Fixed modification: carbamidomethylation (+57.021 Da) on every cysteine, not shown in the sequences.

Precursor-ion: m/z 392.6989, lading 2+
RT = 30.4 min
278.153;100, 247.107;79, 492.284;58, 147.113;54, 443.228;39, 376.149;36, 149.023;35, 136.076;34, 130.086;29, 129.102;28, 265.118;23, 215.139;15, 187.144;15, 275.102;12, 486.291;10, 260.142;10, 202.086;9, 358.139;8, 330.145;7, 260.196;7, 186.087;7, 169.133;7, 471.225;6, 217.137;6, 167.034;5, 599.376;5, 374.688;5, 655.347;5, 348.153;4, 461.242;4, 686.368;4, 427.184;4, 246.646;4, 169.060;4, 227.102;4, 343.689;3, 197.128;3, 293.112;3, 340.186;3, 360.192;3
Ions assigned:
- y1 +K, 147.113
- y2 +M, 278.153
- y4 +TL, 492.284
- y4^2+, 246.646
- y5 +Y, 655.347
- b2 +EY, 293.112
- y1-18, 129.102
- y1-17, 130.086
- y2-18, 260.142
- b2-18, 275.102
- b3-18, 376.149
- a2, 265.118
- TL-28 internal, 187.144
- TL-18 internal, 197.128
- TL internal, 215.139
- immonium Y, 136.076
Interpretation: EYTLMK
Certainty: highly likely
Modifications: none; Error: -0.5 ppm; Matched intensity: 61%

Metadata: Material from Homo sapiens was analysed. Enzyme: trypsin. Precursors were fragmented using HCD.